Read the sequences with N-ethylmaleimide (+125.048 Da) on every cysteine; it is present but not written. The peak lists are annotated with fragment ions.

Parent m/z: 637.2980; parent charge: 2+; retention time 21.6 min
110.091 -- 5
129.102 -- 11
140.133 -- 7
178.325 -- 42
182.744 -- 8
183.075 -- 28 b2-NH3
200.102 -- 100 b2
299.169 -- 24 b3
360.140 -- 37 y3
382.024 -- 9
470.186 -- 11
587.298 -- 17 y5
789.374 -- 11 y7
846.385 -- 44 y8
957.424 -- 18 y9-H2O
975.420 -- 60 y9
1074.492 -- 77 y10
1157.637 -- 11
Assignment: AQVEGSDVKPED
Probability: 0.99
Next best: nothing close
PTMs: none | Chemical formula: C52H84N14O23 | Precursor error: -1.5 ppm | Matched intensity: 80% | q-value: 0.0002 | Precursor neutral mass: 1272.581 Da | Stretches of unproven order: A1-Q2, S6-D7, V8-K9, P10-D12

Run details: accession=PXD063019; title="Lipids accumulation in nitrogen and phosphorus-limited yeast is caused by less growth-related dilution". Organisms in this study: Yarrowia lipolytica and Rhodotorula toruloides. Recorded for this sample: strain: IFO0880; material: cells; method: label-free data-dependent acquisition, Orbitrap Fusion Lumos. Digested with trypsin. The fragments were produced by HCD.